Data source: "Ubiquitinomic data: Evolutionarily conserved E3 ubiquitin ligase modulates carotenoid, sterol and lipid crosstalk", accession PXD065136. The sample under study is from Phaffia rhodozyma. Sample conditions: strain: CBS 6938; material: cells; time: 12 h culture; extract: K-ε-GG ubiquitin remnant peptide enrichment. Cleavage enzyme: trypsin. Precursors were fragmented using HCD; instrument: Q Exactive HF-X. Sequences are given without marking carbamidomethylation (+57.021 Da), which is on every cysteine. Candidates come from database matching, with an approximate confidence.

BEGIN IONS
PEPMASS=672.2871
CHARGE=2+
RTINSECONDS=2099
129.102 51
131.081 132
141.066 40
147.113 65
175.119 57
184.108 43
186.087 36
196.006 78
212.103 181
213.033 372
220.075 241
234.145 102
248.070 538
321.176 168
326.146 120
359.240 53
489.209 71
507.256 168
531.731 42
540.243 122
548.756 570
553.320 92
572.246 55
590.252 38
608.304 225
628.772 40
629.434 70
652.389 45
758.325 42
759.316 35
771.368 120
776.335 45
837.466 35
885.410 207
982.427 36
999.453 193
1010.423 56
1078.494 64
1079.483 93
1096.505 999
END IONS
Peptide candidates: {"SCPNNYTWSSK": 0.99}
Chemical formula: C57H82N16O20S
Theoretical neutral mass: 1342.5612 Da
Precursor error: -1.2 ppm
Share of listed intensity explained: 78%
Bonds covered: 10 of 10
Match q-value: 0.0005
Observed mass: 1342.560 Da
Labelled peaks:
  129.102 y1-H2O
  147.113 y1
  184.108 internal-PN-CO
  212.103 internal-PN
  220.075 a2
  234.145 y2
  248.070 b2
  321.176 y3
  326.146 internal-PNN
  489.209 internal-PNNY
  507.256 y4
  540.243 y9-NH3(2+)
  548.756 y9(2+)
  608.304 y5
  628.772 y10(2+)
  771.368 y6
  776.335 internal-PNNYTW
  885.410 y7
  982.427 y8-NH3
  999.453 y8
  1078.494 y9-H2O
  1079.483 y9-NH3
  1096.505 y9